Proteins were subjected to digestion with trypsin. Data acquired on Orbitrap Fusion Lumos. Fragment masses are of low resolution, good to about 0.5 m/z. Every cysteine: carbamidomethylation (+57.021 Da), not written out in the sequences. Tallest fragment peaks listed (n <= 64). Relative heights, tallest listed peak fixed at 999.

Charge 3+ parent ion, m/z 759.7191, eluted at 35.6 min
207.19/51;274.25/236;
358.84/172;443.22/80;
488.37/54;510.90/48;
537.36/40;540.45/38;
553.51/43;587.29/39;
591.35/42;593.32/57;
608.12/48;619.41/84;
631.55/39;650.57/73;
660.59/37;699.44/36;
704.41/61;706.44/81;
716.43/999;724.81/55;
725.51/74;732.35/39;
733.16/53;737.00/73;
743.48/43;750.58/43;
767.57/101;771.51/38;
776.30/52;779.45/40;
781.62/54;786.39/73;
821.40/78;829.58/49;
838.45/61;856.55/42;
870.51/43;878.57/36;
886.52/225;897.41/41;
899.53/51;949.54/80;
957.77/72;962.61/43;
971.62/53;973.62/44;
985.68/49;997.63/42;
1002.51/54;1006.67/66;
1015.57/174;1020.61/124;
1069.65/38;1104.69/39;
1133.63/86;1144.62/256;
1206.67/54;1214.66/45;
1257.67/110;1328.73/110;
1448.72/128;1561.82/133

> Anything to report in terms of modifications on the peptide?
No modifications to list.

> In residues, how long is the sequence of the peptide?
Number of residues: 20.

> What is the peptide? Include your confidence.
  AYKDDIDKAIEEGIPMVDVR	99%

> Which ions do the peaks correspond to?
207.19: a2; 274.25: y2; 358.84: y6(2+); 488.37: y4; 510.90: b9(2+); 593.32: b5; 619.41: y5; 699.44: y6-NH3; 706.44: b6; 716.43: y6; 724.81: b13(2+); 781.62: b14(2+); 786.39: y14(2+); 821.40: b7; 829.58: y7; 886.52: y8; 949.54: b8; 997.63: y9-H2O; 1015.57: y9; 1020.61: b9; 1133.63: b10; 1144.62: y10; 1257.67: y11; 1328.73: y12; 1448.72: b13; 1561.82: b14